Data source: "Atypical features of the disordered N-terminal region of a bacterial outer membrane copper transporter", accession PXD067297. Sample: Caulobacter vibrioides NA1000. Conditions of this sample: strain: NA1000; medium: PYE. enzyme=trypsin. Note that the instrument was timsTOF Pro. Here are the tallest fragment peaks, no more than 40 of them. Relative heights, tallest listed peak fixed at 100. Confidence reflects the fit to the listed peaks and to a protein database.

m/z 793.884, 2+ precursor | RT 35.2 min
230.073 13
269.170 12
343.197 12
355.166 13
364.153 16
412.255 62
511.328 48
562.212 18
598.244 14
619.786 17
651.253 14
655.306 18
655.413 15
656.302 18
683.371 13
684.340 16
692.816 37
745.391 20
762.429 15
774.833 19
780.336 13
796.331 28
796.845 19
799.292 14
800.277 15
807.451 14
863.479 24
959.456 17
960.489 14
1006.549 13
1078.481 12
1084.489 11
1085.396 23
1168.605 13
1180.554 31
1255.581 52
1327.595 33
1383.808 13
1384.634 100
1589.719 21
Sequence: ALAGVVGDNDDQTAGIA (very likely, 85%) or other (long shot, 15%)
Modified residues: none | Molecular formula: C65H107N19O27 | Calculated mass: 1585.7584 Da | Intensity explained: 26% | Bond coverage: 4 of 16 | Source protein: Chaperonin GroEL (groEL, B8H163) | Protein positions: 425-441 | Organism: Caulobacter vibrioides | Measured neutral mass: 1585.753 Da | Cleavage: one end was not made by the enzyme
Interpreted peaks:
230.073 13 unassigned
269.170 12 unassigned
343.197 12 TAGI internal
355.166 13 unassigned
364.153 16 unassigned
412.255 62 b5+
511.328 48 b6+
562.212 18 unassigned
598.244 14 unassigned
619.786 17 unassigned
651.253 14 unassigned
655.306 18 unassigned
655.413 15 unassigned
656.302 18 unassigned
683.371 13 b8+
684.340 16 unassigned
692.816 37 unassigned
745.391 20 unassigned
762.429 15 unassigned
774.833 19 unassigned
780.336 13 unassigned
796.331 28 unassigned
796.845 19 unassigned
799.292 14 unassigned
800.277 15 unassigned
807.451 14 unassigned
863.479 24 unassigned
959.456 17 unassigned
960.489 14 unassigned
1006.549 13 unassigned
1078.481 12 unassigned
1084.489 11 unassigned
1085.396 23 unassigned
1168.605 13 unassigned
1180.554 31 unassigned
1255.581 52 unassigned
1327.595 33 unassigned
1383.808 13 unassigned
1384.634 100 b15+
1589.719 21 unassigned